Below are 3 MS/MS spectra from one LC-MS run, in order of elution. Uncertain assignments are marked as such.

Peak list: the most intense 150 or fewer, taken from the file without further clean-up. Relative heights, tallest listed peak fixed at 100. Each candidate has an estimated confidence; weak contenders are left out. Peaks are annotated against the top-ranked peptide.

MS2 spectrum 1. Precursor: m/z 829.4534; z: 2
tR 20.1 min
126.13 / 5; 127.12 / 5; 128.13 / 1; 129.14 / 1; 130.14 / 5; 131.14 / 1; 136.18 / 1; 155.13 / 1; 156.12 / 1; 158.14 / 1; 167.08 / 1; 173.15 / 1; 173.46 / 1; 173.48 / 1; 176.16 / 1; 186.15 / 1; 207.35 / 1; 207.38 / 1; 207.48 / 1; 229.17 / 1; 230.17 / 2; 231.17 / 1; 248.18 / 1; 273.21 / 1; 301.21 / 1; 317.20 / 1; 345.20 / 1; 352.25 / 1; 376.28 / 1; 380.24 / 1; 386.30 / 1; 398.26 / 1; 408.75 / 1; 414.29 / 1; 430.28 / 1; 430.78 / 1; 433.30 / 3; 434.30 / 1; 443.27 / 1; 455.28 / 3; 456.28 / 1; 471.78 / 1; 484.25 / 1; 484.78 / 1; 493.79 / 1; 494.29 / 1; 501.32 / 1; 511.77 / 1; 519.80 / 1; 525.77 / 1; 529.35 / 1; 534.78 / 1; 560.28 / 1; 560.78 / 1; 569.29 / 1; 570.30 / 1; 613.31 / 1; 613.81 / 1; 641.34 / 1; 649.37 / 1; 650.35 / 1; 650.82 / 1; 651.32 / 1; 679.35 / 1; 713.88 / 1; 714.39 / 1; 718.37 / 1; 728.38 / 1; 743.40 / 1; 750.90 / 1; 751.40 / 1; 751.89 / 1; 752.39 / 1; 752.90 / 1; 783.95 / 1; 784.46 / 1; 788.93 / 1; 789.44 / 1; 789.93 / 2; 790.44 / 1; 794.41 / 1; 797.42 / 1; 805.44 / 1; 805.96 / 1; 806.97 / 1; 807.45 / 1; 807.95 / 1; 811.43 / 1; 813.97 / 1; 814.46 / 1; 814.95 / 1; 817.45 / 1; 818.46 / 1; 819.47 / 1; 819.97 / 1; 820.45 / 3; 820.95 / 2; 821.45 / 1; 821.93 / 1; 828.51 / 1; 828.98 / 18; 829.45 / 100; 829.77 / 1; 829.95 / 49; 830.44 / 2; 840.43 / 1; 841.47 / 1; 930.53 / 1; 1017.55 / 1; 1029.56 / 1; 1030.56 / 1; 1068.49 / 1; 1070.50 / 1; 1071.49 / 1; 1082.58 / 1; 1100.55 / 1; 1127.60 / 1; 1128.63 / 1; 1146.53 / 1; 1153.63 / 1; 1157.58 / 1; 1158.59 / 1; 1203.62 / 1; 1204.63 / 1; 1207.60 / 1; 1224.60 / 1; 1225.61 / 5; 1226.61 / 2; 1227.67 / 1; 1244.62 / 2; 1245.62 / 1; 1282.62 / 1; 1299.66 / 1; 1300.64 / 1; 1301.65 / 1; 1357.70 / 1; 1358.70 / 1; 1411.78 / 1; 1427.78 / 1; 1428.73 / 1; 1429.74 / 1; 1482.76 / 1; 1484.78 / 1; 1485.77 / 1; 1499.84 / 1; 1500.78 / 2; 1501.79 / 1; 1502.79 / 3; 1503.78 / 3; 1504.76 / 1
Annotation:
376.28 → y1 +K[TMT6plex]
433.30 → y2 +G
570.30 → y3 +D[Cation:Na]
641.34 → y4 +A
728.38 → y5 +S
841.47 → y6 +L
1100.55 → y8 +C[Carbamidomethyl]V
1157.58 → y9 +G
1244.62 → y10 +S
1357.70 → y11 +I
679.35 → y11 2+
301.21 → b1 +[TMT6plex]-A
414.29 → b2 +I
501.32 → b3 +S
718.37 → b5 +GC[Carbamidomethyl]
817.45 → b6 +V
930.53 → b7 +L
1017.55 → b8 +S
1225.61 → b10 +AD[Cation:Na]
1282.62 → b11 +G
1207.60 → b10-H2O
273.21 → a1
386.30 → a2
820.45 → prec-H2O 2+
829.45 → prec 2+
230.17 → intact tag
126.13 → tag reporter
127.12 → tag reporter
128.13 → tag reporter
129.14 → tag reporter
130.14 → tag reporter
131.14 → tag reporter
231.17 → intact tag isotope
434.30 → y2 isotope
820.95 → prec-H2O 2+ isotope
821.45 → prec-H2O 2+ 2nd isotope
829.95 → prec 2+ isotope
1158.59 → y9 isotope
1226.61 → b10 isotope
1245.62 → y10 isotope
1358.70 → y11 isotope
Interpretation: [TMT6plex]-AISGC[Carbamidomethyl]VLSADGK[TMT6plex], carrying a sodium ion in place of a proton (+21.982 Da) at an undetermined site, probability 90%

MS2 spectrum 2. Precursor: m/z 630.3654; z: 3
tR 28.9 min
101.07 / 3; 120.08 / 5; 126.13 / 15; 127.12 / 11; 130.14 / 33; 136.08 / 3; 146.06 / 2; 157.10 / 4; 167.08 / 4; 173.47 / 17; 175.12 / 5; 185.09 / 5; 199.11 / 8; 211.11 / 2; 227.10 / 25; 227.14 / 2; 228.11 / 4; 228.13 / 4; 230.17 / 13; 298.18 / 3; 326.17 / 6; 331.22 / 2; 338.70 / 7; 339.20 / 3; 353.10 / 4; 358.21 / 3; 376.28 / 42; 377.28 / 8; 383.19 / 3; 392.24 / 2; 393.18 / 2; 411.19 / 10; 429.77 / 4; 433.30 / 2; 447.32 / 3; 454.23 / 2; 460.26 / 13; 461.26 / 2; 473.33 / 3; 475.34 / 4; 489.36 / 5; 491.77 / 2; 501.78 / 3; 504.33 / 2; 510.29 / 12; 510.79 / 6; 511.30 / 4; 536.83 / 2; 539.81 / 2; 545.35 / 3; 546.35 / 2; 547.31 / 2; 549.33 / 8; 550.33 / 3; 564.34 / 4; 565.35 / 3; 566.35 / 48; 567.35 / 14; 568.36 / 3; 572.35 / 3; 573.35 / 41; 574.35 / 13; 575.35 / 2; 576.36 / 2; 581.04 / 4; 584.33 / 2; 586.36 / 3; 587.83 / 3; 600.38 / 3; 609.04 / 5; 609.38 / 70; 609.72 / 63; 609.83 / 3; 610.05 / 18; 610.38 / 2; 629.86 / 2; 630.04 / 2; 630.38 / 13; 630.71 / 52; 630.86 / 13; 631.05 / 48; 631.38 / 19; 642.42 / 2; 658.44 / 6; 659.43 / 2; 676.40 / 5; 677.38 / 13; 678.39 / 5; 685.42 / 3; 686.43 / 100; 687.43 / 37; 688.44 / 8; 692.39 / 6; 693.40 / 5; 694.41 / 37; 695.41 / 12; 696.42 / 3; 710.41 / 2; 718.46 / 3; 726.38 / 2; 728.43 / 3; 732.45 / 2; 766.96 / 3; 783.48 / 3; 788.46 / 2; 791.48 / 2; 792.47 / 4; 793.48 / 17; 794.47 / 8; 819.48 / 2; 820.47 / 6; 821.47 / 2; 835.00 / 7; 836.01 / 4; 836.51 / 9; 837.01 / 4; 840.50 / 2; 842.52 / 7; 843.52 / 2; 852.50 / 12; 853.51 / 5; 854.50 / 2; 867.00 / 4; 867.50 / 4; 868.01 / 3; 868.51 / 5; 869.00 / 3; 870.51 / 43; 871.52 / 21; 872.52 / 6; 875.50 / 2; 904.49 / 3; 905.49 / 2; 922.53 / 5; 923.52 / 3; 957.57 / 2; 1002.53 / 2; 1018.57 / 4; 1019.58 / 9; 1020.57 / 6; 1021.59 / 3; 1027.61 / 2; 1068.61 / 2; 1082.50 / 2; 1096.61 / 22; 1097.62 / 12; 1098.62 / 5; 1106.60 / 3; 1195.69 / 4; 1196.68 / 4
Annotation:
376.28 → y1 +K[TMT6plex]
566.35 → y2 +W[Trp->Kynurenin]
694.41 → y3 +Q
793.48 → y4 +V
922.53 → y5 +E
1019.58 → y6 +P
510.29 → y6 2+
1106.60 → y7 +S
331.22 → b1 +[TMT6plex]-T
460.26 → b2 +E
573.35 → b3 +L
686.43 → b4 +L
783.48 → b5 +P
870.51 → b6 +S
1096.61 → b8 +PE
1195.69 → b9 +V
549.33 → y2-NH3
676.40 → y3-H2O
677.38 → y3-NH3
501.78 → y6-NH3 2+
852.50 → b6-H2O
545.35 → a3
658.44 → a4
842.52 → a6
1068.61 → a8
157.10 → internal PS-CO
167.08 → internal PS-H2O
185.09 → internal PS
199.11 → internal PE-CO
227.10 → internal PE
228.13 → internal VQ
298.18 → internal LPS
326.17 → internal PEV
411.19 → internal PSPE
454.23 → internal PEVQ
101.07 → immonium Q
230.17 → intact tag
126.13 → tag reporter
127.12 → tag reporter
130.14 → tag reporter
228.11 → internal PE isotope
377.28 → y1 isotope
461.26 → b2 isotope
510.79 → y6 2+ isotope
546.35 → a3 isotope
550.33 → y2-NH3 isotope
567.35 → y2 isotope
568.36 → y2 2nd isotope
574.35 → b3 isotope
575.35 → b3 2nd isotope
687.43 → b4 isotope
688.44 → b4 2nd isotope
695.41 → y3 isotope
696.42 → y3 2nd isotope
871.52 → b6 isotope
872.52 → b6 2nd isotope
1020.57 → y6 isotope
1097.62 → b8 isotope
1098.62 → b8 2nd isotope
1196.68 → b9 isotope
Interpretation: [TMT6plex]-TELLPSPEVQW[Trp->Kynurenin]K[TMT6plex], probability 90%
Monoisotopic mass: 1888.0712 Da
Cleavages seen: 11 of 11
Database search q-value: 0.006
Order not shown by the fragments: none

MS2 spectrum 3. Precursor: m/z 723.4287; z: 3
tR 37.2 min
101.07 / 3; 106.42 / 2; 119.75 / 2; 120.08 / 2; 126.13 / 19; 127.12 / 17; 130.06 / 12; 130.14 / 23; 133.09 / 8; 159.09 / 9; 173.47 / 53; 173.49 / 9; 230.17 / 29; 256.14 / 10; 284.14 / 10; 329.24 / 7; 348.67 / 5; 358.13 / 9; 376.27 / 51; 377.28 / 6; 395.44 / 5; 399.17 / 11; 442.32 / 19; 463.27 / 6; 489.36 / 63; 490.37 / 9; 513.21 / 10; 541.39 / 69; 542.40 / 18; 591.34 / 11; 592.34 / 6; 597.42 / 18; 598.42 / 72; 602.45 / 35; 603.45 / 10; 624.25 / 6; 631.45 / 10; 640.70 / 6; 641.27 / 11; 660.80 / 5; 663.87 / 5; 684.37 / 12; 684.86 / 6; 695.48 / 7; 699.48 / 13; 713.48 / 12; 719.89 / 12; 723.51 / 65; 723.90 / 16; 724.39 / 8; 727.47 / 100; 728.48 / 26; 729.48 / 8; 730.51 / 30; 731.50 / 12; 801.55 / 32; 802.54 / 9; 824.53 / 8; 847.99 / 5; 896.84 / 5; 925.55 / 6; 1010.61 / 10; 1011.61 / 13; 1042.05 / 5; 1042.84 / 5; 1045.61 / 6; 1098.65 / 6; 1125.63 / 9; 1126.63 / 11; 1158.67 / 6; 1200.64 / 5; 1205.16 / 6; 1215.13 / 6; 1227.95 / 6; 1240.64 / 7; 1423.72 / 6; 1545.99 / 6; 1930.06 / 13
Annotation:
376.27 → y1 +K[TMT6plex]
489.36 → y2 +L
602.45 → y3 +L
730.51 → y4 +Q
801.55 → y5 +A
1158.67 → y8 +N[Deamidated]NQ
329.24 → b1 +[TMT6plex]-V
442.32 → b2 +L
541.39 → b3 +V
727.47 → b4 +W
824.53 → b5 +P
1010.61 → b6 +W
1125.63 → b7 +N[Deamidated]
713.48 → y4-NH3
699.48 → a4
256.14 → internal WP-CO
284.14 → internal WP
358.13 → internal N[Deamidated]NQ
399.17 → internal PWN[Deamidated]
513.21 → internal PWN[Deamidated]N
641.27 → internal PWN[Deamidated]NQ
101.07 → immonium Q
159.09 → immonium W
230.17 → intact tag
126.13 → tag reporter
127.12 → tag reporter
130.14 → tag reporter
377.28 → y1 isotope
490.37 → y2 isotope
542.40 → b3 isotope
603.45 → y3 isotope
728.48 → b4 isotope
729.48 → b4 2nd isotope
731.50 → y4 isotope
1126.63 → b7 isotope
Interpretation: [TMT6plex]-VLVWPWN[Deamidated]NQAQLLK[TMT6plex], probability 80% / [TMT6plex]-VLVWPWNN[Deamidated]QAQLLK[TMT6plex], probability 5%
Source protein: Peptidase M11 gametolysin domain-containing protein (CHLRE_03g144564v5, A8J363)

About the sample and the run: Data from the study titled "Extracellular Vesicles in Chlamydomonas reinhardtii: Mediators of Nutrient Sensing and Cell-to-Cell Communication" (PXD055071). The sample is from Chlamydomonas reinhardtii. Recorded for this sample: material: extracellular vesicles from culture medium. Digestion: trypsin. The peptide ions were fragmented by HCD; the mass spectrometer was Orbitrap Fusion.